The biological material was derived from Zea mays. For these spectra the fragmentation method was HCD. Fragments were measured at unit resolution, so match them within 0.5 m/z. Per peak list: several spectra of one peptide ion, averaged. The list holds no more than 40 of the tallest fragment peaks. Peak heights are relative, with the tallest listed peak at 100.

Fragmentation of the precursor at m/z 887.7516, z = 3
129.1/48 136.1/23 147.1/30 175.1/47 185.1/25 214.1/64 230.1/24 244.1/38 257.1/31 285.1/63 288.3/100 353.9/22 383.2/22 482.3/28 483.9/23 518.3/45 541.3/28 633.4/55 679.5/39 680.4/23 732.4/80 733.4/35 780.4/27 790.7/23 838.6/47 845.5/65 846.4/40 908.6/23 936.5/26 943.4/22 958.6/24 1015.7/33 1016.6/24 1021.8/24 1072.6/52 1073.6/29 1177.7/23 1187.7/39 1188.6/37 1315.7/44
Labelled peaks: {"y1": 175.1, "b3-H3PO4": 214.1, "b4-H3PO4": 285.1, "y2": 288.3, "b4": 383.2, "b10 2+": 482.3, "y4": 518.3, "y5": 633.4, "b8-H3PO4": 679.5, "y6": 732.4, "y6 M+1": 733.4, "y7": 845.5, "y7 M+1": 846.4, "b11-H3PO4": 936.5, "y20 2+": 943.4, "y8": 958.6, "y9": 1015.7, "y9 M+1": 1016.6, "y10": 1072.6, "y10 M+1": 1073.6, "b14-H3PO4": 1177.7, "y11": 1187.7, "y13": 1315.7}
Match: SGS[+79.9663]APPTVEGALGAAGADGGLLVDDDLR [tentative, 45%]; S[+79.9663]GSAPPTVEGALGAAGADGGLLVDDDLR [tentative, 45%]; SGSAPPT[+79.9663]VEGALGAAGADGGLLVDDDLR [doubtful, 5%]
Positional isomers that this scan does not fully resolve.